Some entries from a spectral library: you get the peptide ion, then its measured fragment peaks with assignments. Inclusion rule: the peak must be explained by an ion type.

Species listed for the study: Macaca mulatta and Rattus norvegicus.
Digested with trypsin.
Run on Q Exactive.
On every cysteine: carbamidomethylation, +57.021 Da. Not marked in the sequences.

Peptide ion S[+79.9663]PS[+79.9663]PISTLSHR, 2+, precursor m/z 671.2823
- 110.071=8% = immonium H
- 167.081=13% = b_2-H3PO4
- 175.119=24% = y_1
- 265.058=14% = b_2
- 334.079=20% = b_3-H3PO4
- 399.210=18% = y_3
- 446.751=8% = y_8-H2O++
- 455.758=44% = y_8++
- 490.268=40% = y_9-H3PO4++
- 512.296=12% = y_4
- 538.796=8% = y_10-H3PO4++
- 613.343=21% = y_5
- 622.292=22% = p-H3PO4++
- 700.372=92% = y_6
- 813.460=16% = y_7
- 910.508=100% = y_8
How sure: 99%

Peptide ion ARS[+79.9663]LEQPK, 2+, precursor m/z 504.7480
- 70.066=47% = immonium P
- 84.045=12% = immonium E-H2O
- 84.081=22% = immonium K-NH3
- 86.097=8% = immonium L/I
- 101.071=6% = immonium Q
- 102.055=5% = immonium E
- 129.102=30% = y_1-H2O
- 130.086=7% = y_1-NH3
- 147.112=16% = y_1
- 226.155=13% = y_2-H2O
- 244.165=41% = y_2
- 355.196=6% = y_3-NH3
- 410.249=5% = b_4-H3PO4
- 455.754=100% = p-H3PO4++
- 539.291=9% = b_5-H3PO4
- 637.271=10% = b_5
- 667.348=23% = b_6-H3PO4
- 765.321=20% = b_6
How sure: 99%

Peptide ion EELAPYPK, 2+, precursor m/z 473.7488
- 70.066=30% = immonium P
- 84.045=17% = immonium E-H2O
- 84.081=35% = immonium K-NH3
- 86.097=100% = immonium L/I
- 102.055=14% = a_1
- 129.102=76% = y_1-H2O
- 130.086=10% = y_1-NH3
- 147.112=19% = y_1
- 157.133=3% = internal-LA-CO
- 185.128=6% = internal-LA
- 226.154=8% = y_2-H2O
- 231.097=13% = a_2
- 241.081=8% = b_2-H2O
- 244.165=65% = y_2
- 259.091=11% = b_2
- 354.166=17% = b_3-H2O
- 407.227=7% = y_3
- 504.281=31% = y_4
- 575.316=17% = y_5
- 688.401=7% = y_6
How sure: 99%